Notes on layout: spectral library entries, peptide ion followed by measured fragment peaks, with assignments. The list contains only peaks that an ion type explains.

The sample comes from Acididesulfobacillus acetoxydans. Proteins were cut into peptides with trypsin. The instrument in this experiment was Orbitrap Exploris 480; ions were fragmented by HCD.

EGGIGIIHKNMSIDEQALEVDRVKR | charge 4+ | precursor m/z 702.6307
  102.056  9 (a1)
  110.072  8 (immonium H)
  143.119  7 (internal-GI-CO)
  171.114  7 (internal-GI)
  175.120  18 (y1)
  244.094  8 (b3)
  279.697  8 (y4²⁺)
  396.190  14 (b5-H2O)
  543.327  8 (y9²⁺)
  566.802  6 (b11-H2O²⁺)
  607.354  11 (y10²⁺)
  610.313  9 (b12-H2O²⁺)
  670.365  6 (y24⁴⁺)
  670.617  6 (y24⁴⁺ 13C)
  671.881  14 (y11²⁺)
  677.698  7 (y17³⁺)
  698.130  77 (precursor-H2O⁴⁺)
  698.377  100 (precursor-NH3⁴⁺)
  698.623  60 (precursor-NH3⁴⁺ 13C)
  723.386  29 (y18³⁺)
  729.391  35 (y12²⁺)
  761.082  18 (y19³⁺)
  761.415  30 (y19³⁺ 13C)
  785.937  19 (y13²⁺)
  798.765  7 (y20³⁺)
  817.784  62 (y21³⁺)
  829.447  31 (y14²⁺)
  855.467  9 (y22³⁺)
  874.481  13 (y23³⁺)
  893.484  14 (y24³⁺)
  894.970  11 (y15²⁺)
  952.000  17 (y16²⁺)
  952.494  22 (y16²⁺ 13C)
  1016.047  14 (y17²⁺)
ID confidence: 0.99